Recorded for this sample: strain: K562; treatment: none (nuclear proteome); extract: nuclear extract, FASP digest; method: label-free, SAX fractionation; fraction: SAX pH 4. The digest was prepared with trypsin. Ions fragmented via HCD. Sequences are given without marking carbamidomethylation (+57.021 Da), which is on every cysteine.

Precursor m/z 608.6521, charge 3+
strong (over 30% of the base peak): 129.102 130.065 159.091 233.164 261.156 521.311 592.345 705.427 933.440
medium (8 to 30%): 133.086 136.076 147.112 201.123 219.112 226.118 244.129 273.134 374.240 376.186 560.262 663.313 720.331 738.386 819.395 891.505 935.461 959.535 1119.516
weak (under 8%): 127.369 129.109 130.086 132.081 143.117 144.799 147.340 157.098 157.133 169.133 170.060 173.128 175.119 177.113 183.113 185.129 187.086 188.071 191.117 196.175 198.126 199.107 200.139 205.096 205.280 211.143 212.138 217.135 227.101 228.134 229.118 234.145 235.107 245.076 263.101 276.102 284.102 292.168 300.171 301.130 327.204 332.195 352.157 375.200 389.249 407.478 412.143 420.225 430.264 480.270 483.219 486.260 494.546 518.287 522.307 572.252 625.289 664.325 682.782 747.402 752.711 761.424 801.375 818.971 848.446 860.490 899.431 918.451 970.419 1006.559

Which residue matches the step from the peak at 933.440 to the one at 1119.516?
A gap of 186.076 fits tryptophan (W), residue mass 186.079.

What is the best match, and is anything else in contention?
  KYQQDGVNWLAFLNK (confidence 99%)

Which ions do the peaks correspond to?
y5 at 592.345; imm W at 159.091; y2 at 261.156; y6 at 705.427; b8 at 933.440; y1-H2O at 129.102; y4 at 521.311; y3 at 374.240; b6 at 720.331; b7 at 819.395; y7 at 891.505; b9 at 1119.516; y1 at 147.112; int. NW-CO at 273.134; b5 at 663.313; int. AF at 219.112; imm Y at 136.076; y2-NH3 at 244.129; b9++ at 560.262; int. LA-CO at 157.133; int. AF-CO at 191.117; int. LAF at 332.195; int. FLN at 375.200; int. LN at 228.134; y1-NH3 at 130.086; b7-H2O at 801.375; int. NW at 301.130; b2 at 292.168; int. LN-CO at 200.139; int. LA at 185.129; b3 at 420.225; int. WL at 300.171; b6-NH3++ at 352.157; int. GV at 157.098

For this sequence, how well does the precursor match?
That is an error of -1.2 ppm, since the calculated m/z is 608.6528.

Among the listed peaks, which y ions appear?
y1, y2, y3, y4, y5, y6 and y7.

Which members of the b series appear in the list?
b2, b3, b5, b6, b7, b8 and b9.